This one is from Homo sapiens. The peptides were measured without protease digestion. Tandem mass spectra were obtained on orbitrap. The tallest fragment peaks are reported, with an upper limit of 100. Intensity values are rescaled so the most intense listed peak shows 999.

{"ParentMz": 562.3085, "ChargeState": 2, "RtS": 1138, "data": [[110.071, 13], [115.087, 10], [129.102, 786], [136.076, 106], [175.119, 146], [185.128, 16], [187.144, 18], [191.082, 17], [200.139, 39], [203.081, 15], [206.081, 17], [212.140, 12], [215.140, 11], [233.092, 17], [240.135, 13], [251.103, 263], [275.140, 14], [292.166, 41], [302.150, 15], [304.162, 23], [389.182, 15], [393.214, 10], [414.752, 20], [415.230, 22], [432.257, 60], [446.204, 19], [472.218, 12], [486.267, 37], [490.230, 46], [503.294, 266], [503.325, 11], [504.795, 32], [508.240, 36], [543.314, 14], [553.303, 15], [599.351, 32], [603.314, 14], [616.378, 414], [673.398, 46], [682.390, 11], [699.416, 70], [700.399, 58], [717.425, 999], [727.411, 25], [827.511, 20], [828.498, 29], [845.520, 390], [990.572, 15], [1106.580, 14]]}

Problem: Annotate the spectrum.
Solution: y1 +R at 175.119, y2 +E at 304.162, y3 +K at 432.257, y4 +A at 503.294, y5 +I at 616.378, y6 +T at 717.425, y7 +K at 845.520, y8^2 +Y at 504.795, b4 at 508.240, y3-NH3 at 415.230, y4-NH3 at 486.267, y5-NH3 at 599.351, y6-H2O at 699.416, y6-NH3 at 700.399, y7-H2O at 827.511, y7-NH3 at 828.498, y7-NH3^2 at 414.752, y8-H2O at 990.572, b3-H2O at 389.182, b4-H2O at 490.230, b5-H2O at 603.314, a2 at 251.103, precursor-H2O^2 at 553.303, internal IA at 185.128, internal TI-CO at 187.144, internal AK at 200.139, internal TI at 215.140, internal YK at 292.166, internal YKT at 393.214, imm Y at 136.076

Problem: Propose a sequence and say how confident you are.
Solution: DYKTIAKER
ID confidence: high

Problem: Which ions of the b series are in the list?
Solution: b4.